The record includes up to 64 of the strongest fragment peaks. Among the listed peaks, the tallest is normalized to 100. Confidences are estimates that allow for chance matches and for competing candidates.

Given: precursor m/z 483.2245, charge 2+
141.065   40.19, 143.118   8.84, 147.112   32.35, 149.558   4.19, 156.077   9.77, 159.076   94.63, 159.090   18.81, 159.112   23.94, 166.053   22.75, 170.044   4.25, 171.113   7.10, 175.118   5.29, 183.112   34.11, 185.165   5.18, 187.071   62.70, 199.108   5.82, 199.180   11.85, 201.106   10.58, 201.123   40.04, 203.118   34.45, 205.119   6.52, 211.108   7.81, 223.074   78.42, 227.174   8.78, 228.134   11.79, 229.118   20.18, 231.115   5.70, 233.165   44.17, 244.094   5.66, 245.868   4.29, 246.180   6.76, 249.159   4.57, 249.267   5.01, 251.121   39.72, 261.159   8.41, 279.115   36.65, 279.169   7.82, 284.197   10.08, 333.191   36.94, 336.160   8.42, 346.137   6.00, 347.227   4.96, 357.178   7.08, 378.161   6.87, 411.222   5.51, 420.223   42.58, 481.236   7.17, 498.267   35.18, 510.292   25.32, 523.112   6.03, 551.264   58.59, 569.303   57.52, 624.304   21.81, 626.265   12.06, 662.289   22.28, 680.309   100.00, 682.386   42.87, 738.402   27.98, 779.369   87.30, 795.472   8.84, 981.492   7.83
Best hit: GEVEMSWK (0.99)
Calculated monoisotopic mass: 964.4324 Da | Bond coverage: 6 of 7 | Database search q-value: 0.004 | Protein: Villin-1 (VIL1, P09327) | Position in protein: 151-158 | Precursor neutral mass: 964.434 Da
Peak identities:
- y(1), 147.112
- a(2), 159.076
- immonium W, 159.090
- b(2), 187.071
- y(2), 333.191
- y(3), 420.223
- y(4), 551.264
- y(5)-H2O, 662.289
- y(5), 680.309
- y(6), 779.369

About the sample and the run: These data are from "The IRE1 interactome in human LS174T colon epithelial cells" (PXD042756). Taxonomy: Homo sapiens. Doxycycline-induced IRE1-FLAG pulldown with anti-FLAG on streptavidin beads, on-bead trypsin digestion, Q Exactive Orbitrap LC-MS, label-free quantification. Conditions of this sample: strain: LS174T; material: colon epithelial cell line. Proteolytic enzyme: trypsin. Spectra were acquired on Q Exactive. Note that fragments of known charge are reported as if singly charged.